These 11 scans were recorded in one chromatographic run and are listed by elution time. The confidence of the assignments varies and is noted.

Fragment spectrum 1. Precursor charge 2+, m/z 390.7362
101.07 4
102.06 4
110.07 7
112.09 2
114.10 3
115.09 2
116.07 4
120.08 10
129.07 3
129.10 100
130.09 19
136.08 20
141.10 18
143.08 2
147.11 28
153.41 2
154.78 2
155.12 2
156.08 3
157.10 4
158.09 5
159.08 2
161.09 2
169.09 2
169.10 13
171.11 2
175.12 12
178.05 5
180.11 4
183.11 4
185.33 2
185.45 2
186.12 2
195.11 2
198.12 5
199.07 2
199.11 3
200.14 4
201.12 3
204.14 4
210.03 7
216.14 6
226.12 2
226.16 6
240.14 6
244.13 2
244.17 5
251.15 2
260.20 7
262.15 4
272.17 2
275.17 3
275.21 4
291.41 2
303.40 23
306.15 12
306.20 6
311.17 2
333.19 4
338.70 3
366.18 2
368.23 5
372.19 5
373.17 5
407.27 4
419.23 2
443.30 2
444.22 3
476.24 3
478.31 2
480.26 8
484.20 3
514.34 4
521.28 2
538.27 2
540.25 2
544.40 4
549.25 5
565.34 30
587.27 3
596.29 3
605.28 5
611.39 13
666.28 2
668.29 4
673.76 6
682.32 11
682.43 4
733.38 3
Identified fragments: 129.10 -> y1-H2O, 565.34 -> y5, 147.11 -> y1, 130.09 -> y1-NH3, 306.15 -> int(SAF), 120.08 -> F immonium, 260.20 -> y2, 216.14 -> b2, 198.12 -> b2-H2O, 407.27 -> y3, 199.11 -> b2-NH3, 275.17 -> a3, 338.70 -> y6-NH3^2, 419.23 -> int(SAFI), 521.28 -> b5, 478.31 -> y4
Likeliest peptide: SKSAFIK - 75% or something else - 25%

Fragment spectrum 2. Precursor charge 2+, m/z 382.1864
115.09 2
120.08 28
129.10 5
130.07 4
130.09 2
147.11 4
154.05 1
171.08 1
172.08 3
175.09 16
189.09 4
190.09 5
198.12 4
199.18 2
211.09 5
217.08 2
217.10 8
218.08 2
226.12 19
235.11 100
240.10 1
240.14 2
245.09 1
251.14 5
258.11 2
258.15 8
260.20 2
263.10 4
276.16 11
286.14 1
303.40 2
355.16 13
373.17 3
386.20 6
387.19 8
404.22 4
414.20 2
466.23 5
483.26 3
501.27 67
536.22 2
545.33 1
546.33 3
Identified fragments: -
Likeliest peptide: no reliable match

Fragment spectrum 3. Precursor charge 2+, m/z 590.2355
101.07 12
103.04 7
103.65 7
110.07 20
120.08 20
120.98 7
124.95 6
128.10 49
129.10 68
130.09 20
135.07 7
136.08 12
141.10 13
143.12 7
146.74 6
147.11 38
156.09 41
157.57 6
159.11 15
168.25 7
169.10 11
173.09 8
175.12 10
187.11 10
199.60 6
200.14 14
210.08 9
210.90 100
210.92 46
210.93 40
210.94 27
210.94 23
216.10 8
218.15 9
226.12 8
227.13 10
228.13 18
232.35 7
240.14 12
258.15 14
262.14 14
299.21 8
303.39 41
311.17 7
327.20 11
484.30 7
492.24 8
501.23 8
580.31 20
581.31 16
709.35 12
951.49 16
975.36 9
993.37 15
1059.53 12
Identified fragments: -
Likeliest peptide: unknown

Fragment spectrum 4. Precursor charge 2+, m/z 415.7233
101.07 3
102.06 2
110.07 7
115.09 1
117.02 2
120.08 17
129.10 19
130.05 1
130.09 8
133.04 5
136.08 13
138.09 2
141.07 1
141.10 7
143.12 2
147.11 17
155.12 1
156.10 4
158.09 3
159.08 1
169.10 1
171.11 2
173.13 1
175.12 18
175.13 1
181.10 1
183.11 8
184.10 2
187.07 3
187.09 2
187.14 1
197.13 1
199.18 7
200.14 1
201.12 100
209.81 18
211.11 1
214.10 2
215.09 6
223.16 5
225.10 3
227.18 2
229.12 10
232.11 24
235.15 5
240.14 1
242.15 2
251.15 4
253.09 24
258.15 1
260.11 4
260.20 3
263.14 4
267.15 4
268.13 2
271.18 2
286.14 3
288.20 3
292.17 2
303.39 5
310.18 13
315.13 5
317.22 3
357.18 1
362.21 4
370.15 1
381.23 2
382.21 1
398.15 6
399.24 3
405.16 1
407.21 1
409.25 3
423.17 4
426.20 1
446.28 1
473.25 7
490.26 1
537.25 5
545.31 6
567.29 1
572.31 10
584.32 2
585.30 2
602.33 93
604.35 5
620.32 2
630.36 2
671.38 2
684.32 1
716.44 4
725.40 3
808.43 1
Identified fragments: 201.12 -> a2, 602.33 -> y5, 175.12 -> y1, 229.12 -> b2, 545.31 -> y4, 315.13 -> int(GEQ), 286.14 -> b3, 101.07 -> Q immonium, 288.20 -> y2, 187.07 -> int(GE), 399.24 -> y3-NH3, 158.09 -> y1-NH3, 143.12 -> int(LG-CO), 242.15 -> int(QI), 585.30 -> y5-NH3, 584.32 -> y5-H2O, 271.18 -> y2-NH3, 268.13 -> b3-H2O, 102.06 -> E immonium, 171.11 -> int(LG), 211.11 -> b2-H2O, 258.15 -> a3, 159.08 -> int(GE-CO)
Likeliest peptide: DLGEQIR - 40% or something else - 60%

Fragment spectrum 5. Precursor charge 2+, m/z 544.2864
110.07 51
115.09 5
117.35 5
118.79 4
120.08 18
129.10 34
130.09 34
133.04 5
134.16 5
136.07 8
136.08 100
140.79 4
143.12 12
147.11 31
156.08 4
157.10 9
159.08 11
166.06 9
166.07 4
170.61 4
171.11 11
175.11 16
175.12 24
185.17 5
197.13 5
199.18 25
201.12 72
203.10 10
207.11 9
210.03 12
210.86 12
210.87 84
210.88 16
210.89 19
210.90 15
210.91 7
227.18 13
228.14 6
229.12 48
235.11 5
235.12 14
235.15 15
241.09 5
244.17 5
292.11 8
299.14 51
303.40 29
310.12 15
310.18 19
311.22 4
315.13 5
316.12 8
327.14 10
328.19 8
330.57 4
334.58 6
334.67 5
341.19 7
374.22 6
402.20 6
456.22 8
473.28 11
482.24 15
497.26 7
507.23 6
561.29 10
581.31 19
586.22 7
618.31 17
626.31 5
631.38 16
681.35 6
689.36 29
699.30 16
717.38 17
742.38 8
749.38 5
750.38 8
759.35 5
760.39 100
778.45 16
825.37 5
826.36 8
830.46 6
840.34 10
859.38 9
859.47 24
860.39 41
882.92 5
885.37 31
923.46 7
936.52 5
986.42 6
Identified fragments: 760.39 -> y7, 201.12 -> a2, 229.12 -> b2, 129.10 -> y1-H2O, 130.09 -> y1-NH3, 147.11 -> y1, 310.18 -> b3-H2O, 561.29 -> y5, 328.19 -> b3, 316.12 -> int(DEA), 825.37 -> b8-NH3, 315.13 -> int(AQD)
Likeliest peptide: DLVAQDEAVK - 70% or something else - 30%

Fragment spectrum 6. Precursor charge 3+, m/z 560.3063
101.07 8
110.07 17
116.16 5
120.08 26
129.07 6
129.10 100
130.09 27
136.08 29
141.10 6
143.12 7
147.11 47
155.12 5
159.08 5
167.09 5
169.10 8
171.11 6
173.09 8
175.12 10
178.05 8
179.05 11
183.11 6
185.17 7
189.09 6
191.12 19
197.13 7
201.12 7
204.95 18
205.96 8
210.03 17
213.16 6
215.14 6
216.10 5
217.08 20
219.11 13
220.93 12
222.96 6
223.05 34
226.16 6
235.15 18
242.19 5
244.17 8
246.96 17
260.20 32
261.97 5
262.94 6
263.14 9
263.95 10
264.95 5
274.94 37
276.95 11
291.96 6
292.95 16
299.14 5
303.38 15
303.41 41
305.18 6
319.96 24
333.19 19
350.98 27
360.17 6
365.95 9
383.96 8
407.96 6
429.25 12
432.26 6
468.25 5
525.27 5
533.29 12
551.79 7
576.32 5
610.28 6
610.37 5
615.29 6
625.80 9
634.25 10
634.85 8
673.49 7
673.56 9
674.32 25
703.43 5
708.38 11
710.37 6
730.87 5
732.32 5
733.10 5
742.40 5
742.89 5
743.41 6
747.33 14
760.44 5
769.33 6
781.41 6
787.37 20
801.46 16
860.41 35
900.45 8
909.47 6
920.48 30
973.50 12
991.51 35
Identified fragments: -
Likeliest peptide: no confident match

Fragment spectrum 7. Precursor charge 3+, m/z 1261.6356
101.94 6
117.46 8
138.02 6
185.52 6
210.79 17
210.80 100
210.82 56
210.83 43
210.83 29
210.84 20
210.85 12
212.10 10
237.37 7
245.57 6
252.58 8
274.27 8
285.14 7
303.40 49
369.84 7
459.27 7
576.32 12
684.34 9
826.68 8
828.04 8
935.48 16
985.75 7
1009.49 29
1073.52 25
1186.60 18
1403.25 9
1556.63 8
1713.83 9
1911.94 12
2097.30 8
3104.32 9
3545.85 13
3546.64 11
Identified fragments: -
Likeliest peptide: not identified

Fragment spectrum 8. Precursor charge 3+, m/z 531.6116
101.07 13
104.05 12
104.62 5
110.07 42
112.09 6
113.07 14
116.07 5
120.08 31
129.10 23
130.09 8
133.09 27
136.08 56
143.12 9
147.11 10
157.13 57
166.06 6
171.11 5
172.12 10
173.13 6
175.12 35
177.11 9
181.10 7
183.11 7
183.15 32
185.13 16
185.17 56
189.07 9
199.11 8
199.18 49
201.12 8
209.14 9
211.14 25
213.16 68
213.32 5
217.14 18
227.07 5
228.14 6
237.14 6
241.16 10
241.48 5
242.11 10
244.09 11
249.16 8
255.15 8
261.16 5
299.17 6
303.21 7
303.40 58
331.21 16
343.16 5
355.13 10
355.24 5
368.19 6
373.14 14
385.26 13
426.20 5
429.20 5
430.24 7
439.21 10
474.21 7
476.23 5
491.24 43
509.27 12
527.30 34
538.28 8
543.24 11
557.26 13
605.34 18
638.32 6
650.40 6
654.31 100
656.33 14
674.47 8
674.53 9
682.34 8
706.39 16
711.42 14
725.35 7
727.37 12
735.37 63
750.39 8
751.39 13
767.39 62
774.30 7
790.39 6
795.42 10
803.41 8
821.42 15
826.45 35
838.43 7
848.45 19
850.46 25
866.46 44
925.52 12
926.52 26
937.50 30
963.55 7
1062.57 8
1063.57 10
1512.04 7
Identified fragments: -
Likeliest peptide: none found

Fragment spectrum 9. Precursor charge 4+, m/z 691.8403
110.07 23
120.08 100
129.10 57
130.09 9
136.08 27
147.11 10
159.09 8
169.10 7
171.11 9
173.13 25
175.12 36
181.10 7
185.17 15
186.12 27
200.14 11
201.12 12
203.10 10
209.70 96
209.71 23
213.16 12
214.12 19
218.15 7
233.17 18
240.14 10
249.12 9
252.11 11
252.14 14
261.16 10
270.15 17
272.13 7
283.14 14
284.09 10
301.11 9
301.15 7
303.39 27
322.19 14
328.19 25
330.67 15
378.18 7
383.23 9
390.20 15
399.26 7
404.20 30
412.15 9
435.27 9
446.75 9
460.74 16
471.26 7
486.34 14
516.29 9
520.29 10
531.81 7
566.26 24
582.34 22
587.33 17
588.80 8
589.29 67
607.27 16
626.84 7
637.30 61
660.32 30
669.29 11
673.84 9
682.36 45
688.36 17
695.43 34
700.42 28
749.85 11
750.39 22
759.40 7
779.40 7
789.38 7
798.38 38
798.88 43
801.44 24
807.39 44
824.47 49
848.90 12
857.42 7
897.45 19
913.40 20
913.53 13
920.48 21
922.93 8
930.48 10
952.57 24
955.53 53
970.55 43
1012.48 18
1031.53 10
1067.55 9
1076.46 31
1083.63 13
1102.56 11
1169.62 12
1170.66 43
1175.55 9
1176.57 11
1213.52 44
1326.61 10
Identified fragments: -
Likeliest peptide: no peptide assigned

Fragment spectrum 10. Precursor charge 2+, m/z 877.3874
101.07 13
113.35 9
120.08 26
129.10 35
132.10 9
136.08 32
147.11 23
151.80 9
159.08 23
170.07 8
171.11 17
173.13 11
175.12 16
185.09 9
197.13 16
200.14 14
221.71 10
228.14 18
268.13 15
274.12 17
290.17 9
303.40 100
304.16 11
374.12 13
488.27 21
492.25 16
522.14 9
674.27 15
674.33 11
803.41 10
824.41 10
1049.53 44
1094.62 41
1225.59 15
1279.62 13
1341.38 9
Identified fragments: -
Likeliest peptide: unknown

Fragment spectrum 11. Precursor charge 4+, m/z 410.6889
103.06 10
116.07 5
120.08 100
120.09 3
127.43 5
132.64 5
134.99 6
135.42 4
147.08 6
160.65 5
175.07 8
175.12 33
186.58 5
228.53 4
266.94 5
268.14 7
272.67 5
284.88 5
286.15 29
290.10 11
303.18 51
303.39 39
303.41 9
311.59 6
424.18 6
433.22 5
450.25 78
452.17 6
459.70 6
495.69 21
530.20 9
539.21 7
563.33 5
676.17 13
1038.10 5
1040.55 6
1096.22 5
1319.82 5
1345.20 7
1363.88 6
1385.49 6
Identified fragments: -
Likeliest peptide: unidentified

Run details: Sampled organism(s): Drosophila melanogaster. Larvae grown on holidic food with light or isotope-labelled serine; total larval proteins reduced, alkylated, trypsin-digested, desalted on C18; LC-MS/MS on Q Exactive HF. The proteins had been digested by trypsin. Fragmentation was done with HCD.